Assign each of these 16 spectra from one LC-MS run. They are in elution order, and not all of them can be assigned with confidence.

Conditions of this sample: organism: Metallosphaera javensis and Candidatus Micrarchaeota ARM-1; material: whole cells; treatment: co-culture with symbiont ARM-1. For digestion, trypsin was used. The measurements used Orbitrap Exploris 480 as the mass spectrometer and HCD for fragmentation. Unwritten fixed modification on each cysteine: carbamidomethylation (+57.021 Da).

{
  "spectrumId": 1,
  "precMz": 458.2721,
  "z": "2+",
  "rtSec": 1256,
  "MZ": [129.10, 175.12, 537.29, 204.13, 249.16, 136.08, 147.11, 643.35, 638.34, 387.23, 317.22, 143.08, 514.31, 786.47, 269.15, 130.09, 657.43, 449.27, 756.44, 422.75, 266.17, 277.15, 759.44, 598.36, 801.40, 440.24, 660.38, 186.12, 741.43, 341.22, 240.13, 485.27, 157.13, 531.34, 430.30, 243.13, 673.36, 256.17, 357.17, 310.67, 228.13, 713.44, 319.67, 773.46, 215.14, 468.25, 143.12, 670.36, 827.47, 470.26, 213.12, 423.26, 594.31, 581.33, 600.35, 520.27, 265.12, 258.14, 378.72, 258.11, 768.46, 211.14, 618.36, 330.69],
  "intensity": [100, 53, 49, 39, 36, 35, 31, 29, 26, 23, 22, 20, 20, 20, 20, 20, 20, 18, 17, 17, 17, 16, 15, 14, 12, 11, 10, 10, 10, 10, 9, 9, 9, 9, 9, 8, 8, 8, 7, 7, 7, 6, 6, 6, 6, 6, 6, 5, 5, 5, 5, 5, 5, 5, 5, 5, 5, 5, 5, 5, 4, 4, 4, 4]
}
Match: no confident match
Some peaks fit a peptide that may have been co-isolated: KEGAVIIGK (2+, m/z 457.79): y1 147.11, y2 204.13, b2 258.14, y3 317.22, y4 430.30, b5 485.27, b6 598.36, y7 657.43, b8 768.46, y8 786.47

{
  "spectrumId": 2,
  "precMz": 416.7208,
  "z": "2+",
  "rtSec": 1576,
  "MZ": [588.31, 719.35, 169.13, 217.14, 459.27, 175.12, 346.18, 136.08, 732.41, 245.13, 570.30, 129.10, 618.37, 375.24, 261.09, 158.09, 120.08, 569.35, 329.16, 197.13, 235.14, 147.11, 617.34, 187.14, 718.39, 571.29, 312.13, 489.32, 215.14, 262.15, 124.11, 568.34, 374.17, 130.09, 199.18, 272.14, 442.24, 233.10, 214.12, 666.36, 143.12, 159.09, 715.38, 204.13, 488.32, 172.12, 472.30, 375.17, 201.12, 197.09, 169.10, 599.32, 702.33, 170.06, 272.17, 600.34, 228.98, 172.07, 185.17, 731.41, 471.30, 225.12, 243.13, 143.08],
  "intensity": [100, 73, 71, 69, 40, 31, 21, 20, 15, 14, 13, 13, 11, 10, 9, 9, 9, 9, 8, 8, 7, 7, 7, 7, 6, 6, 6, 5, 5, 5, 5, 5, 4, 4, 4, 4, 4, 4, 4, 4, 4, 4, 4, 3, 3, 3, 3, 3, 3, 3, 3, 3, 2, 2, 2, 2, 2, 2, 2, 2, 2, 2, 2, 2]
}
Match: IMEIGNR [98%]
Chemical formula: C34H61N11O11S | Calculated monoisotopic mass: 831.4273 Da | Precursor error: -0.3 ppm | Explained intensity: 59% | Bonds covered: 5 of 6
Fragment annotation:
175.12 y1 +R
346.18 y3 +GN
459.27 y4 +I
588.31 y5 +E
719.35 y6 +M
245.13 b2 +IM
374.17 b3 +E
158.09 y1-NH3
272.14 y2-NH3
329.16 y3-NH3
442.24 y4-NH3
570.30 y5-H2O
571.29 y5-NH3
702.33 y6-NH3
217.14 a2
172.07 internal GN
215.14 internal EI-CO
225.12 internal EI-H2O
233.10 internal ME-CO
243.13 internal EI
261.09 internal ME

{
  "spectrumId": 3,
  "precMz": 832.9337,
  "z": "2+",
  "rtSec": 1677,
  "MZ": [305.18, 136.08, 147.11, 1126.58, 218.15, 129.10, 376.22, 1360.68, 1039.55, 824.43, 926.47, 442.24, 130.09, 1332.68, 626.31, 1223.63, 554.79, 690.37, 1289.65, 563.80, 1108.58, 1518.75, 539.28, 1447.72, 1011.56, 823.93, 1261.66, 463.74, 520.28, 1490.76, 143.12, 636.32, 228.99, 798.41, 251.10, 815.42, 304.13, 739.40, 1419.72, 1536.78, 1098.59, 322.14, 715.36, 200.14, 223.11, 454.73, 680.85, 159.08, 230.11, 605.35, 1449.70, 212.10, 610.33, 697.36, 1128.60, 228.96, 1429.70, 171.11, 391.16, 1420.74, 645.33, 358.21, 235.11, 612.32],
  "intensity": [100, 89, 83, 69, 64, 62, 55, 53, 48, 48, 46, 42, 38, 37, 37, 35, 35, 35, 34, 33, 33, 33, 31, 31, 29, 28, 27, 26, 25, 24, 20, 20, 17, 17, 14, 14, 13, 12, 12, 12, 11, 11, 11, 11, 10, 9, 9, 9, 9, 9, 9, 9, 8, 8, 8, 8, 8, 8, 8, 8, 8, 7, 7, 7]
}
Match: GIDRPASTQLSYASAK [98%]
Chemical formula: C71H117N21O25 | Calculated monoisotopic mass: 1663.8529 Da | Precursor error: -0.1 ppm | Explained intensity: 95% | Bonds covered: 13 of 15
Fragment annotation:
147.11 y1 +K
218.15 y2 +A
305.18 y3 +S
376.22 y4 +A
539.28 y5 +Y
626.31 y6 +S
739.40 y7 +L
1223.63 y12
612.32 y12(2+)
690.37 y13(2+) +R
171.11 b2 +GI
442.24 b4 +DR
610.33 b6 +PA
697.36 b7 +S
798.41 b8 +T
926.47 b9 +Q
463.74 b9(2+)
1039.55 b10 +L
520.28 b10(2+)
1126.58 b11 +S
563.80 b11(2+)
1289.65 b12 +Y
645.33 b12(2+)
1360.68 b13 +A
680.85 b13(2+)
1447.72 b14 +S
1518.75 b15 +A
129.10 y1-H2O
130.09 y1-NH3
200.14 y2-H2O
358.21 y4-H2O
454.73 b9-H2O(2+)
1108.58 b11-H2O
554.79 b11-H2O(2+)
636.32 b12-H2O(2+)
1429.70 b14-H2O
715.36 b14-H2O(2+)
143.12 a2
1011.56 a10
1098.59 a11
1261.66 a12
1332.68 a13
1419.72 a14
1490.76 a15
823.93 p-H2O(2+)
159.08 internal AS
212.10 internal TQ-H2O
223.11 internal SY-CO
230.11 internal TQ
235.11 internal YA
251.10 internal SY
304.13 internal SYA-H2O
322.14 internal SYA
136.08 immonium Y
824.43 p-H2O(2+) iso1

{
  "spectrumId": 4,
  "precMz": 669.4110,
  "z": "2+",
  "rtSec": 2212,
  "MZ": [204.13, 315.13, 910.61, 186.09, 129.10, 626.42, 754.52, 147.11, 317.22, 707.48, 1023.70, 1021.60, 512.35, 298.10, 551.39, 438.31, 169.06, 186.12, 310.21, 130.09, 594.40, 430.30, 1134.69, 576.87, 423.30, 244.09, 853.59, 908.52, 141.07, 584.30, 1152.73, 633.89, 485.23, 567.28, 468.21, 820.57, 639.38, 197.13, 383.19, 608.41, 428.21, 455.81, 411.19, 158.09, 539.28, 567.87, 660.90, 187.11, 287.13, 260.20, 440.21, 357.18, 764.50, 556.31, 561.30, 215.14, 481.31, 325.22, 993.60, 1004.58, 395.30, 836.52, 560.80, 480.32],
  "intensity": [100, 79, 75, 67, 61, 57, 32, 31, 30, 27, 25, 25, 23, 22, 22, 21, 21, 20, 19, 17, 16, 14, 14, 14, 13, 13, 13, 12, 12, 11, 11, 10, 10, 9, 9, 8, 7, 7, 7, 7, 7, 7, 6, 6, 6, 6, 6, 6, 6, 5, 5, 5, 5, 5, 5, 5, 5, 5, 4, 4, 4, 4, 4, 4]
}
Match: ANELGVKPVLIGK [99%]
Chemical formula: C61H108N16O17 | Calculated monoisotopic mass: 1336.8078 Da | Precursor error: -0.3 ppm | Explained intensity: 86% | Bonds covered: 11 of 12
Fragment annotation:
147.11 y1 +K
204.13 y2 +G
317.22 y3 +I
430.30 y4 +L
626.42 y6 +PV
754.52 y7 +K
853.59 y8 +V
910.61 y9 +G
455.81 y9(2+)
1023.70 y10 +L
512.35 y10(2+)
1152.73 y11 +E
576.87 y11(2+)
633.89 y12(2+) +N
186.09 b2 +AN
315.13 b3 +E
428.21 b4 +L
485.23 b5 +G
584.30 b6 +V
908.52 b9 +KPV
1021.60 b10 +L
1134.69 b11 +I
129.10 y1-H2O
130.09 y1-NH3
186.12 y2-H2O
187.11 y2-NH3
567.87 y11-H2O(2+)
169.06 b2-NH3
298.10 b3-NH3
411.19 b4-NH3
468.21 b5-NH3
567.28 b6-NH3
1004.58 b10-NH3
158.09 a2
287.13 a3
556.31 a6
993.60 a10
197.13 internal PV
244.09 internal NE
310.21 internal PVL
325.22 internal VKP
357.18 internal NEL
423.30 internal PVLI
438.31 internal KPVL
480.32 internal PVLIG

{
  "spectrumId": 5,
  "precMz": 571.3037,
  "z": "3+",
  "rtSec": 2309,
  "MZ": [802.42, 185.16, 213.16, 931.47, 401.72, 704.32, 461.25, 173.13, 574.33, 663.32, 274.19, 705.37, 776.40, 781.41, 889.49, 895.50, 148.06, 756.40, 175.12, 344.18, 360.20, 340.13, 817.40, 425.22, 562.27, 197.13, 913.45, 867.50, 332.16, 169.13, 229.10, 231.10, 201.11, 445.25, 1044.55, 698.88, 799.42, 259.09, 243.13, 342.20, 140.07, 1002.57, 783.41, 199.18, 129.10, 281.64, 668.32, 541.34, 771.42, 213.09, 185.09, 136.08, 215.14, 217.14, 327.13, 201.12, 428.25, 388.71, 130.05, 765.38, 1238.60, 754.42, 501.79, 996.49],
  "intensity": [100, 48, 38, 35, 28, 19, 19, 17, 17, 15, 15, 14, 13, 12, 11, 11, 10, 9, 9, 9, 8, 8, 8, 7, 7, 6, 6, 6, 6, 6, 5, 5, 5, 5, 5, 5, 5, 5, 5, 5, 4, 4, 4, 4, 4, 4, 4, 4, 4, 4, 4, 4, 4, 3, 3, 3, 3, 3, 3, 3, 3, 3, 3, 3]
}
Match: SLDNRPVIIGEEDVR [90%]
Chemical formula: C72H122N22O26 | Calculated monoisotopic mass: 1710.8901 Da | Precursor error: -0.5 ppm | Explained intensity: 16% | Bonds covered: 6 of 14
Fragment annotation:
175.12 y1 +R
274.19 y2 +V
704.32 y6
817.40 y7 +I
698.88 y12(2+)
756.40 y13(2+) +D
201.12 b2 +SL
895.50 b8
913.45 y8-NH3
173.13 a2

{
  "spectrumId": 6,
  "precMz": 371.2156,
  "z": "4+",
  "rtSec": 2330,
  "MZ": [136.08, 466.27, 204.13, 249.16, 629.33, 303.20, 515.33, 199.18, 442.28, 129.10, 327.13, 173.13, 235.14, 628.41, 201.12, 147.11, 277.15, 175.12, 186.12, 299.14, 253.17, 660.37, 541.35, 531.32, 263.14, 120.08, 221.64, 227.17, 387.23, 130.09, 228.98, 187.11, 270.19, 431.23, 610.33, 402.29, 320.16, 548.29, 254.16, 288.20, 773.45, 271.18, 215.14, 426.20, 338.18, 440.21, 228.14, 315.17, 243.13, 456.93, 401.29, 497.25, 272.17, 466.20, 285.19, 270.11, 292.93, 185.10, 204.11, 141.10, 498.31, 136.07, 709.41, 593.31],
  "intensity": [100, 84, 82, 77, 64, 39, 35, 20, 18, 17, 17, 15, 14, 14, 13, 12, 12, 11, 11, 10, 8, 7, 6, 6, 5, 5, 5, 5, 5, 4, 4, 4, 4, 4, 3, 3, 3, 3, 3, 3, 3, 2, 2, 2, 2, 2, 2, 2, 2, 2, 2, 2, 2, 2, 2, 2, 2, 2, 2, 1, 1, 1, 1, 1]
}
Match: IRPQDVLEEVKR [90%]
Chemical formula: C64H112N20O20 | Calculated monoisotopic mass: 1480.8362 Da | Precursor error: -1.9 ppm | Explained intensity: 7% | Bonds covered: 8 of 11
Fragment annotation:
175.12 y1 +R
402.29 y3 +VK
531.32 y4 +E
660.37 y5 +E
773.45 y6 +L
387.23 y6(2+)
456.93 y11(3+)
270.19 b2 +IR
610.33 b5 +PQD
709.41 b6 +V
253.17 b2-NH3
593.31 b5-NH3

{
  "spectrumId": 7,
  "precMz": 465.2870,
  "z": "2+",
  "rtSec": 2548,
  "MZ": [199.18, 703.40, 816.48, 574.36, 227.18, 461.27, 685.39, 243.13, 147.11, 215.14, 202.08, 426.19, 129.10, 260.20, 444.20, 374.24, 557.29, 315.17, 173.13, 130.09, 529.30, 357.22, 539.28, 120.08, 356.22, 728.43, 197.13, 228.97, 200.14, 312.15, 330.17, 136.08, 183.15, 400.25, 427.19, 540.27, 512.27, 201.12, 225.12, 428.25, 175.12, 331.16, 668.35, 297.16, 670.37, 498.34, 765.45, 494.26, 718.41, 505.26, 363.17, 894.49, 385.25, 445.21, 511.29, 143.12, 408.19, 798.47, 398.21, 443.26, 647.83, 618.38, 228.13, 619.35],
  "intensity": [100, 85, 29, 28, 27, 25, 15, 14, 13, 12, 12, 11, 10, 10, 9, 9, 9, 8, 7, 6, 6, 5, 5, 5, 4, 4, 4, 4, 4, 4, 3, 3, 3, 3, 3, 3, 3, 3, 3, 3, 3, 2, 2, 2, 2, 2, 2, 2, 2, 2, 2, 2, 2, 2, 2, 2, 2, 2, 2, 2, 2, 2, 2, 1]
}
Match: LLELSNIK [99%]
Chemical formula: C42H76N10O13 | Calculated monoisotopic mass: 928.5593 Da | Precursor error: +0.1 ppm | Explained intensity: 80% | Bonds covered: 7 of 7
Fragment annotation:
147.11 y1 +K
260.20 y2 +I
374.24 y3 +N
461.27 y4 +S
574.36 y5 +L
703.40 y6 +E
816.48 y7 +L
227.18 b2 +LL
356.22 b3 +E
670.37 b6 +LSN
129.10 y1-H2O
130.09 y1-NH3
357.22 y3-NH3
685.39 y6-H2O
798.47 y7-H2O
765.45 b7-H2O
199.18 a2
173.13 internal LS-CO
200.14 internal NI-CO
201.12 internal LS
202.08 internal SN
215.14 internal LE-CO
225.12 internal LE-H2O
228.13 internal NI
243.13 internal LE
297.16 internal LSN-H2O
312.15 internal ELS-H2O
315.17 internal LSN
330.17 internal ELS
428.25 internal LSNI

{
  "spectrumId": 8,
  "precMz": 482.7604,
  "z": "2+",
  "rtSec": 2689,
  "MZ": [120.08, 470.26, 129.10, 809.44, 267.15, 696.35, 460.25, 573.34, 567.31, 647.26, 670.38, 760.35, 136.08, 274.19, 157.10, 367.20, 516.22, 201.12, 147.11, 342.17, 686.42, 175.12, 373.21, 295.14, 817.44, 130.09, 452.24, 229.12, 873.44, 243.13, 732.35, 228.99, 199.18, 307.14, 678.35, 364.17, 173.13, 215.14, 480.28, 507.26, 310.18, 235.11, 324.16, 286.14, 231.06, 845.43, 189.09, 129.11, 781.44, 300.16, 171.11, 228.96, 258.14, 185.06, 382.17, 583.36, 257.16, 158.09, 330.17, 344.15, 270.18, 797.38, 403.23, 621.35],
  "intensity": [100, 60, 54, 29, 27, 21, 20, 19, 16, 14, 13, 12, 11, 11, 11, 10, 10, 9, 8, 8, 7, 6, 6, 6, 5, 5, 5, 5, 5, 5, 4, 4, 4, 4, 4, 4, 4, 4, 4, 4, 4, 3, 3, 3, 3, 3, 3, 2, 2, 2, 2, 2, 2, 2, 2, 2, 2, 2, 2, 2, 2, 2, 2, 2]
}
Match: FFSLPPEK [98%]
Chemical formula: C48H69N9O12 | Calculated monoisotopic mass: 963.5066 Da | Precursor error: -0.3 ppm | Explained intensity: 48% | Bonds covered: 6 of 7
Fragment annotation:
147.11 y1 +K
373.21 y3 +PE
470.26 y4 +P
670.38 y6 +SL
817.44 y7 +F
295.14 b2 +FF
382.17 b3 +S
129.10 y1-H2O
130.09 y1-NH3
258.14 y2-H2O
364.17 b3-H2O
267.15 a2
324.16 internal PPE
120.08 immonium F

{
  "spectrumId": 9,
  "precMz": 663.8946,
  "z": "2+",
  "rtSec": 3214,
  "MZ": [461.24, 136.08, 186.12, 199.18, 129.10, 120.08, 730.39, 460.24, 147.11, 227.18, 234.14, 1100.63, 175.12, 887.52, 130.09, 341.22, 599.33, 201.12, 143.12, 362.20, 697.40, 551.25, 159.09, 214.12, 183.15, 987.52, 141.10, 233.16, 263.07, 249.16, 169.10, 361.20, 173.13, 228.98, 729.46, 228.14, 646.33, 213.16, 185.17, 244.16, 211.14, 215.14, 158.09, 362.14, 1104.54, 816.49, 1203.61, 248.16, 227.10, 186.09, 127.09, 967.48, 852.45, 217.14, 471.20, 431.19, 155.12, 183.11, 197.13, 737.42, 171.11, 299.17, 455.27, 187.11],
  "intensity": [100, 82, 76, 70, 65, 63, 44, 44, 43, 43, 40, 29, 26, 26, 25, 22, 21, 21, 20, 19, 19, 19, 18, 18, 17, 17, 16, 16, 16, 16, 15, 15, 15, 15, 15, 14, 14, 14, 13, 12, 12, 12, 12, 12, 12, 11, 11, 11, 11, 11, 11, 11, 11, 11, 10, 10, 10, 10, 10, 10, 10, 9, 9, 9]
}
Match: ILLGTVPACAALK [90%]
Chemical formula: C60H107N15O16S | Calculated monoisotopic mass: 1325.7741 Da | Precursor error: +0.4 ppm | Explained intensity: 21% | Bonds covered: 4 of 12
Fragment annotation:
147.11 y1 +K
730.39 y7
987.52 y10 +GTV
227.18 b2 +IL
129.10 y1-H2O
130.09 y1-NH3
199.18 a2

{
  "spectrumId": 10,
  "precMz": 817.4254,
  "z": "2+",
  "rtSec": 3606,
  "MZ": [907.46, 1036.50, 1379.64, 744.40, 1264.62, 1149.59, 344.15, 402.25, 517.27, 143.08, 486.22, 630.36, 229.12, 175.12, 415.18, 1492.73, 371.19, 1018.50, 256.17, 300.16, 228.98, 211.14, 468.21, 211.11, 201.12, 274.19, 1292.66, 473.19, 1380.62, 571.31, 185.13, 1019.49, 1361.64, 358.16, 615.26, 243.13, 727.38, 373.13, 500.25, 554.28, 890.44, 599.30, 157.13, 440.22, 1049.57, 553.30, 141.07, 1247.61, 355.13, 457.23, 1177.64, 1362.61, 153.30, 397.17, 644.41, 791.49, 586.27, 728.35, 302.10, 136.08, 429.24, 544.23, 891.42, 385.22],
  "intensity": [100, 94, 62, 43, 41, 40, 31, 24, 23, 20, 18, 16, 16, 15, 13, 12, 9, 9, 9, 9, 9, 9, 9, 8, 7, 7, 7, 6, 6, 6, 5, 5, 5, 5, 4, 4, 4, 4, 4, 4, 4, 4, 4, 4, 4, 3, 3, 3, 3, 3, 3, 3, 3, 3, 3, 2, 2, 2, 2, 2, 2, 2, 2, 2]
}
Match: [Acetyl]-SVLDQEEFVELRK [90%]
Chemical formula: C72H116N18O25 | Calculated monoisotopic mass: 1632.8359 Da | Precursor error: +0.2 ppm | Explained intensity: 12% | Bonds covered: 6 of 12
Fragment annotation:
644.41 y5
791.49 y6 +F
1049.57 y8 +EE
1177.64 y9 +Q
1292.66 y10 +D
229.12 b2 +[Acetyl]-SV
457.23 b4 +LD
744.40 y12-NH3(2+)
211.11 b2-H2O
201.12 a2
429.24 a4

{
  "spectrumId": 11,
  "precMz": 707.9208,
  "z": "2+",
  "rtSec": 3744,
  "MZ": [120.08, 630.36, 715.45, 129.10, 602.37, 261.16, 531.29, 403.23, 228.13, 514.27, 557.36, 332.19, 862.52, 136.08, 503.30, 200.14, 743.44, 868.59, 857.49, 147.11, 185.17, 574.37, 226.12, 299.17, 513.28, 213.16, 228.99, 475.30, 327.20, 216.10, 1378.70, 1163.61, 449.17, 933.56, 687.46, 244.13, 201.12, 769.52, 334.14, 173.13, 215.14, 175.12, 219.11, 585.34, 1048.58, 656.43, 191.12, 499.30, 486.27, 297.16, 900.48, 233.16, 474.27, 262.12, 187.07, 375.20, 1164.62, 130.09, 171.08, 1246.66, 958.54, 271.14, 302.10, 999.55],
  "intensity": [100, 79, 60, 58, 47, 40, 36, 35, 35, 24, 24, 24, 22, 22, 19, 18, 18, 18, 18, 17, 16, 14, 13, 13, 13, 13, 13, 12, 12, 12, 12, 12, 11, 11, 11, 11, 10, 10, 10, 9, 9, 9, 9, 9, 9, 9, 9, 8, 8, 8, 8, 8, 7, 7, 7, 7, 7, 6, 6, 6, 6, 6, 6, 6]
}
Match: AGMTSVVLVPTVIK [90%]
Chemical formula: C64H115N15O18S | Calculated monoisotopic mass: 1413.8265 Da | Precursor error: +0.4 ppm | Explained intensity: 13% | Bonds covered: 5 of 13
Fragment annotation:
147.11 y1 +K
557.36 y5
656.43 y6 +V
769.52 y7 +L
868.59 y8 +V
129.10 y1-H2O
130.09 y1-NH3

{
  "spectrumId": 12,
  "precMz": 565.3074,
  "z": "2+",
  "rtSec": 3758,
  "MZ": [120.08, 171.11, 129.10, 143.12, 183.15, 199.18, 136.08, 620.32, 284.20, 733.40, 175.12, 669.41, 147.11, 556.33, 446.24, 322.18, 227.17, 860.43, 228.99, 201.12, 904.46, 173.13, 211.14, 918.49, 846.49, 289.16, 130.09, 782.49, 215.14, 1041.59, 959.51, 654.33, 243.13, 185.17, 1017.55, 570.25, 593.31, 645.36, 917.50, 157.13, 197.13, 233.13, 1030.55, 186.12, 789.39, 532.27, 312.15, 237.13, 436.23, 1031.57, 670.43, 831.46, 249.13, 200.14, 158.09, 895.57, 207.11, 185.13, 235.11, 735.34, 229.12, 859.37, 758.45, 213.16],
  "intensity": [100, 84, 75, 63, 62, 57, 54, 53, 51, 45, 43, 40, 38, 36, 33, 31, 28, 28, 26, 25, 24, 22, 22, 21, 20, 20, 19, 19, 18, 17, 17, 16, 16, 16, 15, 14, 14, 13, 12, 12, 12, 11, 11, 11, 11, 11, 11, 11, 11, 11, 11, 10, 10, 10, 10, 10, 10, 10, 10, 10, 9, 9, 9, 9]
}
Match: VAVANFFSFK [98%]
Chemical formula: C56H80N12O13 | Calculated monoisotopic mass: 1128.5968 Da | Precursor error: +3.1 ppm | Explained intensity: 27% | Bonds covered: 5 of 9
Fragment annotation:
147.11 y1 +K
789.39 y6
860.43 y7 +A
1030.55 y9 +AV
171.11 b2 +VA
129.10 y1-H2O
130.09 y1-NH3
143.12 a2
120.08 immonium F

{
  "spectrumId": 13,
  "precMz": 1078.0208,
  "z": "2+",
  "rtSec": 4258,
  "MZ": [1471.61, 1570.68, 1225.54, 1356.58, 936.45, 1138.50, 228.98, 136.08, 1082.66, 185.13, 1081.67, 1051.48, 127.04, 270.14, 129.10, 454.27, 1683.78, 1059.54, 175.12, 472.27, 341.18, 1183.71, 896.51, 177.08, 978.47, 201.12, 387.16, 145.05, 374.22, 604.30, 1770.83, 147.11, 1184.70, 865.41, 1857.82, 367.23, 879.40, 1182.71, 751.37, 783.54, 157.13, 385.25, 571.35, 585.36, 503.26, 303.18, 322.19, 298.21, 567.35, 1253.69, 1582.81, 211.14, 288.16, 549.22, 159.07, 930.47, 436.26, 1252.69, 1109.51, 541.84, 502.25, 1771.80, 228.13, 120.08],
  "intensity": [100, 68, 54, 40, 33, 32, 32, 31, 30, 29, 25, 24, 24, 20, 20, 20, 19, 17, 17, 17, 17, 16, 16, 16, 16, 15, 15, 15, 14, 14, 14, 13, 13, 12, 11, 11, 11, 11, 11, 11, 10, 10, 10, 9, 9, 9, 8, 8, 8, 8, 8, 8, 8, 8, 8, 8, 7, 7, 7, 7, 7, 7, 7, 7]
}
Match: IALSSLVDMSSDANFTEAGAR [99%]
Chemical formula: C90H147N25O34S | Calculated monoisotopic mass: 2154.0263 Da | Precursor error: +0.3 ppm | Explained intensity: 57% | Bonds covered: 18 of 20
Fragment annotation:
175.12 y1 +R
303.18 y3 +GA
374.22 y4 +A
503.26 y5 +E
604.30 y6 +T
751.37 y7 +F
865.41 y8 +N
936.45 y9 +A
1051.48 y10 +D
1138.50 y11 +S
1225.54 y12 +S
1356.58 y13 +M
1471.61 y14 +D
1570.68 y15 +V
1683.78 y16 +L
1857.82 y18 +SS
185.13 b2 +IA
298.21 b3 +L
385.25 b4 +S
472.27 b5 +S
585.36 b6 +L
367.23 b4-H2O
454.27 b5-H2O
567.35 b6-H2O
157.13 a2
201.12 internal LS
270.14 internal LSS-H2O
288.16 internal LSS
120.08 immonium F

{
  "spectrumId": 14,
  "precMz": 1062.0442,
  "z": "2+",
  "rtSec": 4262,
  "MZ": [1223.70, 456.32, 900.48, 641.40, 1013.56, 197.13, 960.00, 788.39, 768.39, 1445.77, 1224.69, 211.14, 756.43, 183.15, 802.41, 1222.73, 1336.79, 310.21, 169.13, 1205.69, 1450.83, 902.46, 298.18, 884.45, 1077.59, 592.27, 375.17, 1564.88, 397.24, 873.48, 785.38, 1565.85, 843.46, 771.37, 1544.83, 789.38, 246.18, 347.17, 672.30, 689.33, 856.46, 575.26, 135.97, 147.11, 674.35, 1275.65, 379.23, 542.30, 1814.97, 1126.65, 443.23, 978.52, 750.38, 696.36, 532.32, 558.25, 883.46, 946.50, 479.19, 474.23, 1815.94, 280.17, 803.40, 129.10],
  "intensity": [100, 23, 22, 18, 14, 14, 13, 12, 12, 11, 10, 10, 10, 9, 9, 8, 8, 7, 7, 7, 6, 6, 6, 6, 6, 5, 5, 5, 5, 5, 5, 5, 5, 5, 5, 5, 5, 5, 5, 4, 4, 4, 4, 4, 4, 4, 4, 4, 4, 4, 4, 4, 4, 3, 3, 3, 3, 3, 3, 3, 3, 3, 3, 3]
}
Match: GFPGGYVGLDLTHLGESYIK [90%]
Chemical formula: C99H147N23O29 | Calculated monoisotopic mass: 2122.0735 Da | Precursor error: +0.2 ppm | Explained intensity: 10% | Bonds covered: 7 of 19
Fragment annotation:
147.11 y1 +K
696.36 y6
946.50 y8 +HL
1275.65 y11 +DLT
1445.77 y13 +GL
1544.83 y14 +V
960.00 y18(2+)
129.10 y1-H2O
902.46 y17-H2O(2+)

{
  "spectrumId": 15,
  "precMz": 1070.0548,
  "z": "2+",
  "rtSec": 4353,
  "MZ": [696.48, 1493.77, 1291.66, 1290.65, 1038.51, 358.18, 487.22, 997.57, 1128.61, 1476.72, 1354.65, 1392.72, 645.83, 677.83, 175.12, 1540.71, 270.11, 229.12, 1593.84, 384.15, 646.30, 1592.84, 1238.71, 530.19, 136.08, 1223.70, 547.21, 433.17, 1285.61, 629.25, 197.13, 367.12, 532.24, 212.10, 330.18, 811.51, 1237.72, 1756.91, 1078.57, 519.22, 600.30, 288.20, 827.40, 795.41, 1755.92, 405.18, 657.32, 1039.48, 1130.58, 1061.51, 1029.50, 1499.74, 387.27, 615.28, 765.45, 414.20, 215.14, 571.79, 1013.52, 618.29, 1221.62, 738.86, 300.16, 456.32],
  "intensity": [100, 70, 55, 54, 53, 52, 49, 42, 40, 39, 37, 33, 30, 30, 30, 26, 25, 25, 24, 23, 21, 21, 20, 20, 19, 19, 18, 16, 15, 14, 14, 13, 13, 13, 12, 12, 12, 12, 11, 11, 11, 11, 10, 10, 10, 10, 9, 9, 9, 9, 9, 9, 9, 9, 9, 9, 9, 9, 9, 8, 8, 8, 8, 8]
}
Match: LEGNILTLGVTDLGQYM[Oxidation]TGK [65%]
Fragment annotation:
615.28 y5
1285.61 y12
1499.74 y14 +TL
1013.52 y19(2+)
300.16 b3 +LEG
414.20 b4 +N
215.14 a2
136.08 immonium Y

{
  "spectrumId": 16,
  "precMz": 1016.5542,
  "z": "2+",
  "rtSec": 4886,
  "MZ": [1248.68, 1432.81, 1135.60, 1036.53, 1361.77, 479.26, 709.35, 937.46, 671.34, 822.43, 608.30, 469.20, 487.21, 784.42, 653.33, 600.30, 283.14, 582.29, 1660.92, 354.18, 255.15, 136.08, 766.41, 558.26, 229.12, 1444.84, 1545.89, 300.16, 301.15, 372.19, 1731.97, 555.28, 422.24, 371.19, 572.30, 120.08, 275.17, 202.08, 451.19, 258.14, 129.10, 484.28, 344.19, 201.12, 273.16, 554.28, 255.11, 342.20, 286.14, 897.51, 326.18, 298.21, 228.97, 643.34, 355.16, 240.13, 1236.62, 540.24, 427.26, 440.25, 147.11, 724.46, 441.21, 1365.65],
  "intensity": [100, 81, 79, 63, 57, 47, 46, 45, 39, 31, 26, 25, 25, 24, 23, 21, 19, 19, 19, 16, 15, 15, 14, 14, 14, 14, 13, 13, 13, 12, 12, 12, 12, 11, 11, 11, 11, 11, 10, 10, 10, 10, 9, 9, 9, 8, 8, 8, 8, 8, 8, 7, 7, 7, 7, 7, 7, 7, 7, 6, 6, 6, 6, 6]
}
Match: GGSVADIAILVVDITEGFQK [99%]
Chemical formula: C91H150N22O30 | Calculated monoisotopic mass: 2031.0888 Da | Precursor error: +2.5 ppm | Explained intensity: 83% | Bonds covered: 17 of 19
Fragment annotation:
147.11 y1 +K
275.17 y2 +Q
422.24 y3 +F
479.26 y4 +G
608.30 y5 +E
709.35 y6 +T
822.43 y7 +I
937.46 y8 +D
1036.53 y9 +V
1135.60 y10 +V
1248.68 y11 +L
1361.77 y12 +I
1432.81 y13 +A
1545.89 y14 +I
1660.92 y15 +D
202.08 b3 +GGS
301.15 b4 +V
372.19 b5 +A
487.21 b6 +D
600.30 b7 +I
671.34 b8 +A
784.42 b9 +I
897.51 b10 +L
129.10 y1-H2O
258.14 y2-NH3
283.14 b4-H2O
354.18 b5-H2O
469.20 b6-H2O
582.29 b7-H2O
653.33 b8-H2O
766.41 b9-H2O
273.16 a4
344.19 a5
572.30 a7
643.34 a8
201.12 internal DI-CO
229.12 internal DI
286.14 internal VAD
298.21 internal IAI
300.16 internal ADI
427.26 internal LVVD
120.08 immonium F